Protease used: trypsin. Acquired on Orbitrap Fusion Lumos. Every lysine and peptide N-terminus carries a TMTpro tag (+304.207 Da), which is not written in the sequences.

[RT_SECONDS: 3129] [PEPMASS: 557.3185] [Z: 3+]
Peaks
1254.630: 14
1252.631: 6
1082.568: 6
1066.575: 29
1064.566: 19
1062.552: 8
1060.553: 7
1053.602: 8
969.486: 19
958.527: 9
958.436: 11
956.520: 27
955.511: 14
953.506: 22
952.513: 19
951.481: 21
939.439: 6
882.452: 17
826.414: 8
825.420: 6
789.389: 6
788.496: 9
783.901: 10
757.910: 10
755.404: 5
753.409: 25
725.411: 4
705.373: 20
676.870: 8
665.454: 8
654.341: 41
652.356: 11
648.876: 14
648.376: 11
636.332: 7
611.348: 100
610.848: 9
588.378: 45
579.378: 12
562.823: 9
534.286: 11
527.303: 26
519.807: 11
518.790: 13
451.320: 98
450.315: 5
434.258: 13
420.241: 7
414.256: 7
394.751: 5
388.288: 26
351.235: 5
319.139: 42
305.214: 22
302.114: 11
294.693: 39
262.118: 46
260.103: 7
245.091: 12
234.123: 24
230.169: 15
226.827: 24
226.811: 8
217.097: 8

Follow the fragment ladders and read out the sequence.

The 3+ precursor at m/z 557.3185 corresponds to a neutral mass of 1668.934 Da.

Reading the y ions from the C-terminus, with water plus a proton (19.018) as the start:
y1 451.320: +432.302 = K(+304.21)
y2 588.378: +137.058 = H
y4 788.496: +200.118 = a gap that fits L/I + S, or T + V (order open)
Gap between the last y ion and the whole peptide (MH+): 881.44 = residues left unassigned

b series, reading in from the N-terminus, initial value a proton (1.007):
b1 434.258: +433.251 = E with the terminal +304.21
b3 654.341: +220.083 = a gap that fits G + Y (order open)
b4 753.409: +99.068 = V
b5 882.452: +129.043 = E
b6 969.486: +87.034 = S
b7 1082.568: +113.082 = L/I
Interval from the last b ion to the full peptide (MH+ less H2O): 569.36 = a gap that fits H + K(+304.21) (order open)

What the steps support is E[220.083 Da]VESLHK; they leave the rest open. Leu and Ile weigh the same, so both are written L.

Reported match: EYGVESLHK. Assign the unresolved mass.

YG weighs 220.085, for the gap of 220.083.
Total: 1668.933 Da calculated, 1668.934 Da from the precursor.

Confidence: 0.99
What each peak is: 451.320 (y1+) | 588.378 (y2+) | 654.341 (b3+) | 294.693 (y2++) | 753.409 (b4+) | 305.214 (whole tag) | 951.481 (b6-H2O+) | 969.486 (b6+) | 1064.566 (b7-H2O+) | 882.452 (b5+) | 434.258 (b1+) | 788.496 (y4+) | 636.332 (b3-H2O+) | 1082.568 (b7+) | 351.235 (y3++) | 394.751 (y4++) | 725.411 (a4+)